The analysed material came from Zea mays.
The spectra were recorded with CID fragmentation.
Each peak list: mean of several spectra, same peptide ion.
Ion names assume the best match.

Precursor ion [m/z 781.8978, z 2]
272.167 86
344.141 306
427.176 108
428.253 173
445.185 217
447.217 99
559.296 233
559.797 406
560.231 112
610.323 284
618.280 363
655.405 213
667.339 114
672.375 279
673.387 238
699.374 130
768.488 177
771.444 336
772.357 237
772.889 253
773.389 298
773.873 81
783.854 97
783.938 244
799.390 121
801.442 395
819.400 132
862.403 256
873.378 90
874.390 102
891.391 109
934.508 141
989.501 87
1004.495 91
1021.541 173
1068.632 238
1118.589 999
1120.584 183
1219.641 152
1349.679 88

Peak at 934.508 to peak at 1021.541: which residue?
The two peaks differ by 87.033; this matches serine (S), residue mass 87.032.

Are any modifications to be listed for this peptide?
None.

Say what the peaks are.
272.167 (y2 +PR); 428.253 (y4 +GV); 559.296 (y5 +M); 672.375 (y6 +L); 771.444 (y7 +V); 934.508 (y8 +Y); 1021.541 (y9 +S); 1118.589 (y10 +P); 559.797 (y10++); 1219.641 (y11 +T); 610.323 (y11++); 344.141 (b3 +DVE); 445.185 (b4 +T); 891.391 (b8); 1004.495 (b9 +L); 427.176 (b4-H2O); 873.378 (b8-H2O); 772.889 (precursor-H2O++); 773.389 (precursor-NH3++); 447.217 (PSYV internal); 673.387 (y6 isotope)

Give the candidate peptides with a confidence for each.
DVETPSYVLMGVPR
Certainty: 0.99

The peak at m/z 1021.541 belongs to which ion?
At m/z 1021.541: y9, corresponding to the last 9 residues (SYVLMGVPR), charge 1+.

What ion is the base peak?
The peak at m/z 1118.589 is assigned to y10, which represents the last 10 residues (PSYVLMGVPR), charge 1+.

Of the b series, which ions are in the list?
b3, b4, b8 and b9.